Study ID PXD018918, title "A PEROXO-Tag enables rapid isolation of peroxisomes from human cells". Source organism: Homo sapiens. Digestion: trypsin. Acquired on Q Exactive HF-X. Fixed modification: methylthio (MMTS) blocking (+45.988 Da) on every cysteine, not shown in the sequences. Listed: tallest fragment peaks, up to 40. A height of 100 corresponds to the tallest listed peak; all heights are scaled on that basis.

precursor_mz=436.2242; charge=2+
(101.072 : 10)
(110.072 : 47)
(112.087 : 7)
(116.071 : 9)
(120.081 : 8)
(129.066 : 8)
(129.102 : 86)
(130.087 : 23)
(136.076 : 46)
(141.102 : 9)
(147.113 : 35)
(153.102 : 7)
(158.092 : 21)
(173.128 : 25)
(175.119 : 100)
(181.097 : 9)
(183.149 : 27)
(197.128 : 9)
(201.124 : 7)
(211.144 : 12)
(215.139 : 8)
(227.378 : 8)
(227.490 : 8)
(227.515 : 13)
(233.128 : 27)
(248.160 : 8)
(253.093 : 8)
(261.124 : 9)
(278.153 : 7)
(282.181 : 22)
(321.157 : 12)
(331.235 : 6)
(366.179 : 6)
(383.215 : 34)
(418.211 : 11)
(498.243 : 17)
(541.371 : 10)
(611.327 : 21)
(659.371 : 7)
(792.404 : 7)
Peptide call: YPLDHAR (prob. 95%)
Modified residues: none
Formula: C39H58N12O11
Calculated mass: 870.4348 Da
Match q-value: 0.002
From protein: Ribosome quality control complex subunit NEMF (NEMF, O60524)
Peaks accounted for:
(101.072 : 10) (?)
(110.072 : 47) (Imm-H)
(112.087 : 7) (Imm-R-NH3)
(116.071 : 9) (?)
(120.081 : 8) (?)
(129.066 : 8) (?)
(129.102 : 86) (?)
(130.087 : 23) (?)
(136.076 : 46) (Imm-Y)
(141.102 : 9) (?)
(147.113 : 35) (?)
(153.102 : 7) (?)
(158.092 : 21) (y1-NH3)
(173.128 : 25) (?)
(175.119 : 100) (y1)
(181.097 : 9) (?)
(183.149 : 27) (internal PL-CO)
(197.128 : 9) (?)
(201.124 : 7) (?)
(211.144 : 12) (internal PL)
(215.139 : 8) (?)
(227.378 : 8) (?)
(227.490 : 8) (?)
(227.515 : 13) (?)
(233.128 : 27) (a2)
(248.160 : 8) (?)
(253.093 : 8) (internal DH)
(261.124 : 9) (b2)
(278.153 : 7) (?)
(282.181 : 22) (?)
(321.157 : 12) (?)
(331.235 : 6) (?)
(366.179 : 6) (internal LDH)
(383.215 : 34) (y3)
(418.211 : 11) (?)
(498.243 : 17) (y4)
(541.371 : 10) (?)
(611.327 : 21) (y5)
(659.371 : 7) (?)
(792.404 : 7) (?)